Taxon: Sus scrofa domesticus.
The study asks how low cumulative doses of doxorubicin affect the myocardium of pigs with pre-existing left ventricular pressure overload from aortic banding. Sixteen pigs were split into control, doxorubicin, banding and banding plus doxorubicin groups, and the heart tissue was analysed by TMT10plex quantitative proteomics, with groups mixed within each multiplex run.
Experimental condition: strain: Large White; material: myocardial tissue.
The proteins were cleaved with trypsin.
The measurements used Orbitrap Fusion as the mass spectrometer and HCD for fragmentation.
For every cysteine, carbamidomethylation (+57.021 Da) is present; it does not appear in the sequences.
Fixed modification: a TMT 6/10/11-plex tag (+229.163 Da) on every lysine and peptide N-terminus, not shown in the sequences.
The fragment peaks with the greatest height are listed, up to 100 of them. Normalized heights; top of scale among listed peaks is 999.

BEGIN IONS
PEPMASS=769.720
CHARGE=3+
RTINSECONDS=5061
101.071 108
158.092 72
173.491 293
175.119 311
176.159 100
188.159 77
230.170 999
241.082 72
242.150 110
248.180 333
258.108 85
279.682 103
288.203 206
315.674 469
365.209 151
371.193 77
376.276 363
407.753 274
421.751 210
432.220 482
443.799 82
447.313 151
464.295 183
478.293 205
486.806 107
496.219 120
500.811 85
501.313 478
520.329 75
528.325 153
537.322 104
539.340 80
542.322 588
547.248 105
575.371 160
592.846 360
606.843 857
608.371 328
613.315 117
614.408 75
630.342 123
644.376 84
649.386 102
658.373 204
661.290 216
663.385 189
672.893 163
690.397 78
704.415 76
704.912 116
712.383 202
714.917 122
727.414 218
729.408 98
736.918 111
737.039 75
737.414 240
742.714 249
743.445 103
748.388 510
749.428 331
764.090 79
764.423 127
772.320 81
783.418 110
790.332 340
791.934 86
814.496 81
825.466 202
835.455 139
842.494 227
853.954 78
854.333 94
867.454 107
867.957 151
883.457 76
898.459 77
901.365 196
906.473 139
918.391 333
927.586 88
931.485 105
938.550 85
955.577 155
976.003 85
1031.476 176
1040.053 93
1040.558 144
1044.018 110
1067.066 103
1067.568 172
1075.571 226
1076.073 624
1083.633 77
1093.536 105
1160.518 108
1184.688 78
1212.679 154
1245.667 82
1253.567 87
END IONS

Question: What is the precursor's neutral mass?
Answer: Evaluating 3 × (m/z − 1.00728) gives 2306.138 Da.

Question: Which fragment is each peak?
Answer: imm. Q = 101.071, y1-NH3+ = 158.092, y1+ = 175.119, intact tag = 230.170, b3++ = 315.674, b4++ = 365.209, internal LQE = 371.193, b5++ = 421.751, y4-CH4SO+ = 432.220, b6++ = 478.293, y4+ = 496.219, b7++ = 542.322, y5-CH4SO+ = 547.248, b8++ = 606.843, b3-NH3+ = 613.315, b3+ = 630.342, y6-CH4SO+ = 661.290, b9++ = 663.385, b4-NH3+ = 712.383, b10++ = 727.414, b4+ = 729.408, prec-CH4SO+++ = 748.388, b11-NH3++ = 783.418, y7-CH4SO+ = 790.332, b11++ = 791.934, a5+ = 814.496, b5-NH3+ = 825.466, b5+ = 842.494, y7+ = 854.333, b13++ = 906.473, y8-CH4SO+ = 918.391, a6+ = 927.586, b6-NH3+ = 938.550, b6+ = 955.577, y9-CH4SO+ = 1031.476, b7+ = 1083.633, y10-CH4SO+ = 1160.518, a8+ = 1184.688, b8+ = 1212.679

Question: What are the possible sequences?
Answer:
* ERDVILQELQENDSSM(+15.99)R (prob. 0.95)

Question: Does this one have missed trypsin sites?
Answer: Yes, 1: after R2.

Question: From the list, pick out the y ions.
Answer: y1, y4 and y7.

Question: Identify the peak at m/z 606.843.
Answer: m/z 606.843 is labelled b8++, which refers to the first 8 residues (ERDVILQE), charge 2+.